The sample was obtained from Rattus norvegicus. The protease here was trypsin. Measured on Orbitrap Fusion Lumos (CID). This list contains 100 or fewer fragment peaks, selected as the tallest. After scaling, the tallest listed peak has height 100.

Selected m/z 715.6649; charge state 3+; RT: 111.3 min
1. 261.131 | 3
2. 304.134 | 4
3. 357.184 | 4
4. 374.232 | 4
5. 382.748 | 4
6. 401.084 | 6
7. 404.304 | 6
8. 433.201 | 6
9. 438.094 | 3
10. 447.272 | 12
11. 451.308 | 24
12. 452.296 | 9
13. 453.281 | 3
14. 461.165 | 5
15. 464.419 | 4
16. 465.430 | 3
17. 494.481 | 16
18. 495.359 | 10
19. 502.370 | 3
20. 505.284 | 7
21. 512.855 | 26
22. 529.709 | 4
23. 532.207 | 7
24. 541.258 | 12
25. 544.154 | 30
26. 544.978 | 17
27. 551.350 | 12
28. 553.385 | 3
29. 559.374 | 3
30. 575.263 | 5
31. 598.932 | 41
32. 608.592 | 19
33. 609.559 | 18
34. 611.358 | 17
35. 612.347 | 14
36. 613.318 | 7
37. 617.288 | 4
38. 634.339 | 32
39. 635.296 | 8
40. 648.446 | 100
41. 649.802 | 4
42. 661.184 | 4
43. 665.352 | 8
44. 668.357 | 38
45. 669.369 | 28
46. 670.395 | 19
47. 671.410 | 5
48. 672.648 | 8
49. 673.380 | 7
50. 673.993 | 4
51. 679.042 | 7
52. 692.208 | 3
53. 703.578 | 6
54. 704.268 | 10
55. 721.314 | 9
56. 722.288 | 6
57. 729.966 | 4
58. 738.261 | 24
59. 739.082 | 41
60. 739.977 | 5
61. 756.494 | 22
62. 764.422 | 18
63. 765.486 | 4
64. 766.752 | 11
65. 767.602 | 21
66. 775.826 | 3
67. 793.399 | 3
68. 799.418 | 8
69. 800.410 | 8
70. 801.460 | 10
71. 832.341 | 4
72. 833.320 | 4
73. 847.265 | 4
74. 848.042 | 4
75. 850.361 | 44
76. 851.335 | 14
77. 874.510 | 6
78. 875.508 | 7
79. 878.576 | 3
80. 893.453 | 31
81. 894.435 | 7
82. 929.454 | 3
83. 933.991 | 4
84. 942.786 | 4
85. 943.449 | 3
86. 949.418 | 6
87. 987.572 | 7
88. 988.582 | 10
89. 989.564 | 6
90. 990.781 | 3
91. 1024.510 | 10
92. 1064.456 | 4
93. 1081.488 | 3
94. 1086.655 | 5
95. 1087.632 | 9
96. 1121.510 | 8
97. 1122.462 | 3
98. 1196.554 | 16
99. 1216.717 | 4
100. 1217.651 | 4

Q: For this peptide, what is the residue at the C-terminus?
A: Glutamine, Q.

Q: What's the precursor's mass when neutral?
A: Applying (m/z − 1.00728) × 3 yields 2143.973 Da.

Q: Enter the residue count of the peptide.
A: It has 16 residues.

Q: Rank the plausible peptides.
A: [TMTpro]-TVC[Carbamidomethyl]VEMGDVESPFENQ (99%)

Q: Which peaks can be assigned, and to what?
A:
ion	m/z
b3	665.352
y6-NH3	704.268
y6	721.314
b4	764.422
y7-H2O	832.341
y7-NH3	833.320
y7	850.361
b5	893.453
y8	949.418
b6	1024.510
y9	1064.456
y10	1121.510
b8	1196.554

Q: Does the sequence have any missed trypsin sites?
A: No missed cleavages.

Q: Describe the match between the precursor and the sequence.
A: The calculated m/z comes out at 715.6648, for an error of +0.1 ppm.

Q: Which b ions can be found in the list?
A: b3, b4, b5, b6 and b8.